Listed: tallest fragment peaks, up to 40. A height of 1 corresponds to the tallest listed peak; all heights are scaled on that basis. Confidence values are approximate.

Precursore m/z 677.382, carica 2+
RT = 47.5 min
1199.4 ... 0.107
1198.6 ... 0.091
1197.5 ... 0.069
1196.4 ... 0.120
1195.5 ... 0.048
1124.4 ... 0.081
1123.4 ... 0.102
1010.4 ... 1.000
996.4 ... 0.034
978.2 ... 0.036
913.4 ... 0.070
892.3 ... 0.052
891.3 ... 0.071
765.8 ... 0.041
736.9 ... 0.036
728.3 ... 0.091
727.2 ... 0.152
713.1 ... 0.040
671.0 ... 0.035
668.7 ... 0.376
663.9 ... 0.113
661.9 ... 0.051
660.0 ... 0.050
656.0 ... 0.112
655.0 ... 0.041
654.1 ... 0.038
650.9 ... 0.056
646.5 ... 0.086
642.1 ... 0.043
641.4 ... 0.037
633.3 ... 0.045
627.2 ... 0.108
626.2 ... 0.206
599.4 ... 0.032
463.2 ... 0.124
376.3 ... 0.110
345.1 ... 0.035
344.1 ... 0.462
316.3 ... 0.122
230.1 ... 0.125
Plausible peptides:
  [+229.1629]-NPWTYSK[+229.1629], 99%
Chemical formula: C58[13C]8H98N12[15N]2O16
Explained intensity: 60%
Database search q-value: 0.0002
Protein: Glutamyl-tRNA(Gln) amidotransferase subunit A, mitochondrial (Qrsl1, Q9CZN8)
Species: Mus musculus
Residues whose order the peaks leave open: none
Explained peaks: 344.1 b1; 376.3 y1; 463.2 y2; 626.2 y3; 627.2 b3; 668.7 parent-H2O(2+); 727.2 y4; 891.3 b5; 892.3 b5 M+1; 913.4 y5; 978.2 b6; 1010.4 y6

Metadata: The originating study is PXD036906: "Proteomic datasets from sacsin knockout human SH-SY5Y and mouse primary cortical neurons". Species: Mus musculus. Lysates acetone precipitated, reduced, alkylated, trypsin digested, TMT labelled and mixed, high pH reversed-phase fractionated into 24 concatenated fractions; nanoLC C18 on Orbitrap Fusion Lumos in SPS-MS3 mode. Cleaved with trypsin. Fragmentation technique: CID. Fragment m/z values are accurate only to about 0.5.